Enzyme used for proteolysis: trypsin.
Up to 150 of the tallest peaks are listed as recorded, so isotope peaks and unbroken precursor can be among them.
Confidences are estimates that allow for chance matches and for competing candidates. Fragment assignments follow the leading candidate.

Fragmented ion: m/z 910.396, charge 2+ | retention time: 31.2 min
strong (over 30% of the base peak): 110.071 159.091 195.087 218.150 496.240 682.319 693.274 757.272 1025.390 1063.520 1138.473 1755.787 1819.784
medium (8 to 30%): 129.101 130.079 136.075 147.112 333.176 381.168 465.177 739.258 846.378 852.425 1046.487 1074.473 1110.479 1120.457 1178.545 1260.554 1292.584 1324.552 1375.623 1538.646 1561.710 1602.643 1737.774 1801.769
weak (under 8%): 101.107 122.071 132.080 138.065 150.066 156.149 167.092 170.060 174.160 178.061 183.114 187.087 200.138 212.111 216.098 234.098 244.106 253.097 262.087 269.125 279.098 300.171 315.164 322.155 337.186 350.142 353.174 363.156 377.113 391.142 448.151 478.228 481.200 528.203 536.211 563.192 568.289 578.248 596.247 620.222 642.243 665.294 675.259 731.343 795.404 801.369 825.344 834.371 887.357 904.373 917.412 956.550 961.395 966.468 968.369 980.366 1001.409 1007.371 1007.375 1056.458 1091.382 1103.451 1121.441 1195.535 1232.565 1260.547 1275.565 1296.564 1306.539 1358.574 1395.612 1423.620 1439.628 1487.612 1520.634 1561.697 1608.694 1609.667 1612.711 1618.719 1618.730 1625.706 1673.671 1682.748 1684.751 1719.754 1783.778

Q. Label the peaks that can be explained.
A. y1 +K at 147.11, y2 +A at 218.15, y3 +D at 333.18, y4 +Y at 496.24, y5 +W at 682.32, y6 +L at 795.40, y7 +G at 852.43, y8 +N at 966.47, y9 +P at 1063.52, y10 +D at 1178.55, y11 +N at 1292.58, y12 +M(ox) at 1439.63, y13 +W at 1625.71, b2 +HG at 195.09, b3 +W at 381.17, b4 +M(ox) at 528.20, b5 +N at 642.24, b6 +D at 757.27, b8 +PN at 968.37, b9 +G at 1025.39, b10 +L at 1138.47, b11 +W at 1324.55, b12 +Y at 1487.61, b13 +D at 1602.64, b14 +A at 1673.67, y1-H2O at 129.10, y2-H2O at 200.14, y3-H2O at 315.16, y4-H2O at 478.23, y5-NH3 at 665.29, y9-NH3 at 1046.49, y11-NH3 at 1275.57, y12-CH4SO at 1375.62, y13-CH4SO at 1561.71, y14-CH4SO at 1618.73, b3-H2O at 363.16, b5-CH4SO at 578.25, b6-CH4SO at 693.27, b6-H2O at 739.26, b8-CH4SO at 904.37, b9-CH4SO at 961.40, b9-H2O at 1007.38, b10-CH4SO at 1074.47, b10-H2O at 1120.46, b10-NH3 at 1121.44, b11-CH4SO at 1260.55, b11-H2O at 1306.54, b12-CH4SO at 1423.62, b13-CH4SO at 1538.65, a2 at 167.09, a3 at 353.17, a10 at 1110.48, a11 at 1296.56, precursor at 1819.78, internal GW at 244.11, internal M(ox)N at 262.09, internal PNG at 269.13, internal YD at 279.10, internal LW at 300.17, internal M(ox)ND at 377.11, internal GWM(ox) at 391.14, internal WYD at 465.18, internal WYDA at 536.21, internal WM(ox)ND at 563.19, internal PNGLW at 568.29, immonium K at 101.11, immonium H at 110.07, immonium Y at 136.08, immonium W at 159.09

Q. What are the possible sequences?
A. HGWM(ox)NDPNGLWYDAK, probability 0.99

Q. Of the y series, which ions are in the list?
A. y1, y2, y3, y4, y5, y6, y7, y8, y9, y10, y11, y12 and y13.

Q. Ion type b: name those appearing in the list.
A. b2, b3, b4, b5, b6, b8, b9, b10, b11, b12, b13 and b14.

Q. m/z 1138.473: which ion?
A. The annotation at m/z 1138.473 is b10, which stands for the first 10 residues (HGWMNDPNGL), charge 1+.

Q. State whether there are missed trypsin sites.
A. Count: 0.